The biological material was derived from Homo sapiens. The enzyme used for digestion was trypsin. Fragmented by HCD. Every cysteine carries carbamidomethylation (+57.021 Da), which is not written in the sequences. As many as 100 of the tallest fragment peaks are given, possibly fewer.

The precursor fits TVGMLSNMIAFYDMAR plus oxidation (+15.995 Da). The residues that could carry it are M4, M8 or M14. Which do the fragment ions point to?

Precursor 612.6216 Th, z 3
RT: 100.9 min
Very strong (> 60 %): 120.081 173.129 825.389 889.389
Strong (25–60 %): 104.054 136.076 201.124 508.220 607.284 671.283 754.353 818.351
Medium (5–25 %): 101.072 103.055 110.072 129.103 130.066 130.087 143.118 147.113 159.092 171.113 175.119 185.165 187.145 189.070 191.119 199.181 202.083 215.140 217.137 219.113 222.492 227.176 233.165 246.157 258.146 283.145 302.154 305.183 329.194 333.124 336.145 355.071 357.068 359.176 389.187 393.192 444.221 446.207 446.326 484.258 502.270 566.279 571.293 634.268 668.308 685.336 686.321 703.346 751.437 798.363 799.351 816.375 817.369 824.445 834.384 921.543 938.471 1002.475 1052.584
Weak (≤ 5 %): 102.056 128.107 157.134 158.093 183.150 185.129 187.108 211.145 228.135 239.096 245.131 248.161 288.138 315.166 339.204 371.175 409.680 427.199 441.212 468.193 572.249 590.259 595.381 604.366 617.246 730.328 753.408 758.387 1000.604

The modified site is M14, giving TVGMLSNMIAFYDM[Oxidation]AR. Ion(s) y5 at 671.283, y6 at 818.351 and y7 at 889.389: match for M14, no match for M8. A modification at M14 accounts for y5 at 671.283, y6 at 818.351 and y7 at 889.389, whereas one at M4 does not.

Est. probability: 99%
Identified fragments: 175.119 (y1 +R), 246.157 (y2 +A), 393.192 (y3 +M[Oxidation]), 508.220 (y4 +D), 671.283 (y5 +Y), 336.145 (y5^2), 818.351 (y6 +F), 409.680 (y6^2), 889.389 (y7 +A), 1002.475 (y8 +I), 201.124 (b2 +TV), 258.146 (b3 +G), 389.187 (b4 +M), 502.270 (b5 +L), 703.346 (b7 +SN), 834.384 (b8 +M), 158.093 (y1-NH3), 329.194 (y3-CH4SO), 444.221 (y4-CH4SO), 607.284 (y5-CH4SO), 754.353 (y6-CH4SO), 825.389 (y7-CH4SO), 938.471 (y8-CH4SO), 371.175 (b4-H2O), 484.258 (b5-H2O), 571.293 (b6-H2O), 685.336 (b7-H2O), 686.321 (b7-NH3), 816.375 (b8-H2O), 173.129 (a2), 157.134 (int IA-CO), 185.129 (int IA), 189.070 (int GM), 191.119 (int AF-CO), 202.083 (int SN), 217.137 (int ML-CO), 219.113 (int AF), 245.131 (int ML), 288.138 (int VGM), 302.154 (int GML), 315.166 (int LSN), 333.124 (int SNM), 359.176 (int NMI), 446.207 (int MLSN), 104.054 (imm M), 120.081 (imm F), 136.076 (imm Y)